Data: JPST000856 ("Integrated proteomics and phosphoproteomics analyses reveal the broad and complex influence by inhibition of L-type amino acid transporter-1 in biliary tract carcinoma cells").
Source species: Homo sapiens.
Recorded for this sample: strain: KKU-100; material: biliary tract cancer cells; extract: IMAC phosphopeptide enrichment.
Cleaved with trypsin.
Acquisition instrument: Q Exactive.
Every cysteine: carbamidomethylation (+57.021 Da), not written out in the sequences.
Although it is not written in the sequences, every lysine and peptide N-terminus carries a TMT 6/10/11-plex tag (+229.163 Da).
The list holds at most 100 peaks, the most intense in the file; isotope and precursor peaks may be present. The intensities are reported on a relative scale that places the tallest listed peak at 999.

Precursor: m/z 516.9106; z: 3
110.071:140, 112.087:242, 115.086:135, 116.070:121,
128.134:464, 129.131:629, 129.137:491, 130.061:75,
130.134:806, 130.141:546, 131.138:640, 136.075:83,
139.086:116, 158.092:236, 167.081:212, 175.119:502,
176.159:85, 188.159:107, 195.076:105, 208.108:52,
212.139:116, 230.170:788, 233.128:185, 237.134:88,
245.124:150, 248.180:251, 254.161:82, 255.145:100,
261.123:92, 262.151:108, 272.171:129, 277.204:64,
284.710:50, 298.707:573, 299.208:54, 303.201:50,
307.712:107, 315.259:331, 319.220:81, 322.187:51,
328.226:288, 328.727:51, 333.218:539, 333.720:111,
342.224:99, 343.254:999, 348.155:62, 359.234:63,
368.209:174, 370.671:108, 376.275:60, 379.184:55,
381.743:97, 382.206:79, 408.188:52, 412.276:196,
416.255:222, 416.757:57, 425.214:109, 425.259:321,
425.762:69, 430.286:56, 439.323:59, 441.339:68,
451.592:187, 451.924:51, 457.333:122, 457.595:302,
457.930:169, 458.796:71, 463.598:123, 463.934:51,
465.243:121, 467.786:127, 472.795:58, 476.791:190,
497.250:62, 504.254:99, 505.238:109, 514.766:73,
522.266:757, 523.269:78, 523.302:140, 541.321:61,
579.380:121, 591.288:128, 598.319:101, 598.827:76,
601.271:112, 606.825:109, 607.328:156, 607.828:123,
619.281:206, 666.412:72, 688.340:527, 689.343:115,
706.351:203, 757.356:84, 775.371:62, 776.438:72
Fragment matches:
* 175.12 = y1+
* 262.15 = y2+
* 425.21 = y3+
* 522.27 = y4+
* 343.25 = b1+
* 298.71 = b3++
* 382.21 = b4++
* 158.09 = y1-NH3+
* 245.12 = y2-NH3+
* 408.19 = y3-NH3+
* 504.25 = y4-H2O+
* 505.24 = y4-NH3+
* 591.29 = y5-H3PO4+
* 688.34 = y6-H3PO4+
* 579.38 = b3-NH3+
* 333.22 = b4-H3PO4++
* 381.74 = b5-H3PO4++
* 465.24 = b6-H3PO4++
* 315.26 = a1+
* 348.16 = PYS internal
* 112.09 = imm(R-NH3)
* 136.08 = imm(Y)
* 230.17 = cleaved tag
* 128.13 = reporter
* 129.13 = reporter
* 129.14 = reporter
* 130.13 = reporter
* 130.14 = reporter
* 131.14 = reporter
* 299.21 = b3++ isotope
* 333.72 = b4-H3PO4++ isotope
* 523.27 = y4+ isotope
* 689.34 = y6-H3PO4+ isotope
Possible identities:
  LPRS[+79.9663]PS[+79.9663]PYSR | 99%
PTMs: phosphorylation on S4 and phosphorylation on S6; Formula: C59[13C]4H104N17[15N]O23P2; Share of listed intensity explained: 58%; Bonds covered: 7 of 9; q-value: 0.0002; Stretches of unproven order: P2-R3, P5-S6